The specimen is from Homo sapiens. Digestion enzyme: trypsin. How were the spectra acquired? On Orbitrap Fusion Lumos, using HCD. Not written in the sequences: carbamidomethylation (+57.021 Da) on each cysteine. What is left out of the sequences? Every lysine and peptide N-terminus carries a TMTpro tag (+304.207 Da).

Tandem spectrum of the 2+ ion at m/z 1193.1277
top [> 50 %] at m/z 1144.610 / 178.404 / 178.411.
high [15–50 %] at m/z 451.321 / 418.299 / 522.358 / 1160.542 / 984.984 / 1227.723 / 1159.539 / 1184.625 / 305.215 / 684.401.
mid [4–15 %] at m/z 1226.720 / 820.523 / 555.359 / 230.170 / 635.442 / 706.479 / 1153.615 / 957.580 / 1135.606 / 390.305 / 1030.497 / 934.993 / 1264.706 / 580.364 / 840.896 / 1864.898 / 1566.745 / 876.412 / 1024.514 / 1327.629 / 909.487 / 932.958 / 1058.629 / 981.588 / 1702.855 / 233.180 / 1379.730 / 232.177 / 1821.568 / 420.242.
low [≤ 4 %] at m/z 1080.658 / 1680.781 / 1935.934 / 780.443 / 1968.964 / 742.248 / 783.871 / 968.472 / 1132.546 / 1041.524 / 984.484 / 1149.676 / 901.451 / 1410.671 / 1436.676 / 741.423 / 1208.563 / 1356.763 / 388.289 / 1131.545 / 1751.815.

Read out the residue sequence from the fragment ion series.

In neutral form, the 2+ precursor at m/z 1193.1277 has a mass of 2384.241 Da.

With water plus a proton (19.018) as the starting point, the y ladder from the C-terminus reads:
y1 451.321: +432.303 = K(+304.21)
y2 522.358: +71.037 = A
y3 635.442: +113.084 = L/I
y4 706.479: +71.037 = A
y5 820.523: +114.044 = N
y6 957.580: +137.057 = H
y7 1058.629: +101.049 = T
y9 1226.720: +168.091 = a gap that could be A + P
Gap between the last y ion and the whole peptide (MH+): 1158.53 = an open gap

Here is the b series, read from the N-terminus and starting from a proton (1.007):
b1 418.299: +417.292 = L/I with the terminal +304.21
b2 555.359: +137.060 = H
b3 684.401: +129.042 = E
b4 741.423: +57.022 = G
b5 901.451: +160.028 = C(+57.02)
b6 1030.497: +129.046 = E
b7 1159.539: +129.042 = E
b9 1327.629: +168.090 = a gap that could be A + P

That gives LHEGCEE[168.090]THNALAK; these steps do not settle the rest. L = Leu or Ile.

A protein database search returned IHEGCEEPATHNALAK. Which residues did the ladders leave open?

168.090 = PA (calculated 168.090)
Calculated mass 2384.240 Da; observed 2384.241 Da.

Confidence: 99%
Peaks accounted for:
whole tag	305.215
a1	390.305
b1	418.299
y1	451.321
y2	522.358
b2	555.359
y3	635.442
b3	684.401
y4	706.479
b4	741.423
y5	820.523
b5	901.451
y6	957.580
y15++	984.484
b6	1030.497
y7	1058.629
a7	1131.545
a7 isotope	1132.546
b7	1159.539
b7 isotope	1160.542
precursor-NH3++	1184.625
y9	1226.720
y9 isotope	1227.723
b9	1327.629
b10-H2O	1410.671